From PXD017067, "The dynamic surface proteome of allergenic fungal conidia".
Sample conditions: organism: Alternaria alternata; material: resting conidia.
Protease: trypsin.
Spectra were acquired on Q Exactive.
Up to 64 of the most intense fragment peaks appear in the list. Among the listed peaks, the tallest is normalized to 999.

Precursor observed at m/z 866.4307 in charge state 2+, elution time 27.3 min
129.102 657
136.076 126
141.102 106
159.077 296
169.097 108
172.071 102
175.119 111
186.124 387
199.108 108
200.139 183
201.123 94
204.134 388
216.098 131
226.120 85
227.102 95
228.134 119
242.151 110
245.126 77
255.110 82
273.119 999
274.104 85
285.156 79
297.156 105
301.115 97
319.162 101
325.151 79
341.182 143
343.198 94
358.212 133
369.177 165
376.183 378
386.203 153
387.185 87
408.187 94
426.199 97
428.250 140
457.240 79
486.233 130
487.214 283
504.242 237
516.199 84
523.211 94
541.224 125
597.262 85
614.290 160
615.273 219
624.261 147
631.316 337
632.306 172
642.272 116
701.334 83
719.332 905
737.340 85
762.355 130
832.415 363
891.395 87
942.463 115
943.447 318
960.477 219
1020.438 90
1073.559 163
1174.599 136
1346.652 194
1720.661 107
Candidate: TGNLGDTIQISQQGDGK
Assignment confidence: 99%
Runners-up: none
PTMs: none
Elemental formula: C70H118N22O29
Calculated monoisotopic mass: 1730.8435 Da
Error: +1.9 ppm
Cleavages seen: 13 of 16
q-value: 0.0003
Protein: Ribosomal protein L22e (AA0117_g3640, A0A177DWT7)
Precursor neutral mass: 1730.847 Da
Peak assignments: 129.102: y_1-H2O; 159.077: b_2; 172.071: int GN; 186.124: y_2-H2O; 200.139: int NL-CO; 201.123: int IS; 204.134: y_2; 216.098: int SQ; 228.134: int NL; 242.151: int IQ; 245.126: a_3; 255.110: b_3-H2O; 273.119: b_3; 274.104: int GDT; 285.156: int GNL; 301.115: int QGD; 319.162: y_3; 343.198: int TIQ; 369.177: b_4-NH3; 376.183: y_4; 386.203: b_4; 387.185: int LGDT; 426.199: b_5-NH3; 457.240: int QISQ; 486.233: y_5-H2O; 487.214: y_5-NH3; 504.242: y_5; 541.224: b_6-NH3; 614.290: y_6-H2O; 615.273: y_6-NH3; 632.306: y_6; 642.272: b_7-NH3; 719.332: y_7; 832.415: y_8; 942.463: y_9-H2O; 943.447: y_9-NH3; 960.477: y_9; 1073.559: y_10; 1174.599: y_11; 1346.652: y_13